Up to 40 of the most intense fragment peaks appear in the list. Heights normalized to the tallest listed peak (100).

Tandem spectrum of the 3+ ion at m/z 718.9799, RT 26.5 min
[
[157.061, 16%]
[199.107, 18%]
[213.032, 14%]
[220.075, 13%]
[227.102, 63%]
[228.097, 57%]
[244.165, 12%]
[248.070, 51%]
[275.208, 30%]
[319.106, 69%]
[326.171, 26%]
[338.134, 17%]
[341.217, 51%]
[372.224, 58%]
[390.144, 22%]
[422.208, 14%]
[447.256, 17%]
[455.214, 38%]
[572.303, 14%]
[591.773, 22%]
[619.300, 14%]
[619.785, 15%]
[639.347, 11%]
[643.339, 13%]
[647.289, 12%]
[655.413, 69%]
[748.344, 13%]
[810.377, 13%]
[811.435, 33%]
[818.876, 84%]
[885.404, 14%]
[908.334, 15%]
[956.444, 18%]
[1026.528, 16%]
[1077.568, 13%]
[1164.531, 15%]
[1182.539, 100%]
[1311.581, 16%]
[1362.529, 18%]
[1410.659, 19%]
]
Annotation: 275.208 = y2 +KK, 447.256 = y4 +GD, 619.300 = y6 +GD, 748.344 = y7 +E, 885.404 = y8 +H, 956.444 = y9 +A, 1182.539 = y11 +PE, 591.773 = y11^2, 1311.581 = y12 +E, 1410.659 = y13 +V, 818.876 = y15^2 +PE, 248.070 = b2 +SC[Carbamidomethyl], 319.106 = b3 +A, 390.144 = b4 +A, 372.224 = y3-H2O, 1164.531 = y11-H2O, 647.289 = y12-H2O^2, 220.075 = a2, 199.107 = internal EP-CO, 227.102 = internal EP, 326.171 = internal PEV, 455.214 = internal EPEV
Matches:
  SC[Carbamidomethyl]AAEPEVEPEAHEGDGDKK, almost certain
Modified residues: carbamidomethylation on C2 | Precursor mass error: +0.3 ppm | Share of listed intensity explained: 64% | Precursor neutral mass: 2153.918 Da

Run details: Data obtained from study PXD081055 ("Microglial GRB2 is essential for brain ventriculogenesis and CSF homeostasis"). Biological source: Mus musculus. Conditions of this sample: material: whole brain; genotype: microglia-specific Grb2 knockout (Cx3cr1-Cre Grb2 fl/fl); health: hydrocephalus. Digested with trypsin. These are HCD spectra acquired on Q Exactive Plus.